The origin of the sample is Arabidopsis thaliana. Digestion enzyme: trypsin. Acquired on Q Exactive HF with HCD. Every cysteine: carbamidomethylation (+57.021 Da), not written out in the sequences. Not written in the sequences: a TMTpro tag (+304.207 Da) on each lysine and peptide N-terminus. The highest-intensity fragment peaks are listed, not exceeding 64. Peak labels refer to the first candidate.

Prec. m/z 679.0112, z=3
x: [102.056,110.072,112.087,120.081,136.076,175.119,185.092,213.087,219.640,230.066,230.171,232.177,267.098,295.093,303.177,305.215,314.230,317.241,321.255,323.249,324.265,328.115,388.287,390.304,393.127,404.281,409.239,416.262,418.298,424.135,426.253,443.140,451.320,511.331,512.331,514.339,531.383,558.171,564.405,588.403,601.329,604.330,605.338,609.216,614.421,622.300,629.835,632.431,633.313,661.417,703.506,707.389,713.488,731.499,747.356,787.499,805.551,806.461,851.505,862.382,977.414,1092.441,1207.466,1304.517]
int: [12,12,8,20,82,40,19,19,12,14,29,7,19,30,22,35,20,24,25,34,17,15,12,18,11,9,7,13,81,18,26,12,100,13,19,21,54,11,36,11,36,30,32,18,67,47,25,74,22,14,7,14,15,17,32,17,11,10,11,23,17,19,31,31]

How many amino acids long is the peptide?
Residues: 16.

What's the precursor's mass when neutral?
It comes to 2034.012 Da, via (m/z − 1.00728) × 3.

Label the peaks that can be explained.
175.119 (y1 +R), 303.177 (y3 +GA), 416.262 (y4 +L), 633.313 (y6 +GC), 747.356 (y7 +N), 862.382 (y8 +D), 977.414 (y9 +D), 1092.441 (y10 +D), 1207.466 (y11 +D), 1304.517 (y12 +P), 418.298 (b1 +L), 531.383 (b2 +I), 632.431 (b3 +T), 731.499 (b4 +V), 614.421 (b3-18), 713.488 (b4-18), 390.304 (a1), 703.506 (a4), 328.115 (PDD internal), 443.140 (PDDD internal), 558.171 (PDDDD internal), 112.087 (imm R-17), 305.215 (cleaved tag)

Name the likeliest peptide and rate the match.
1. LITVPDDDDNGCLGAR (99%)

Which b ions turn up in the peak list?
b1, b2, b3 and b4.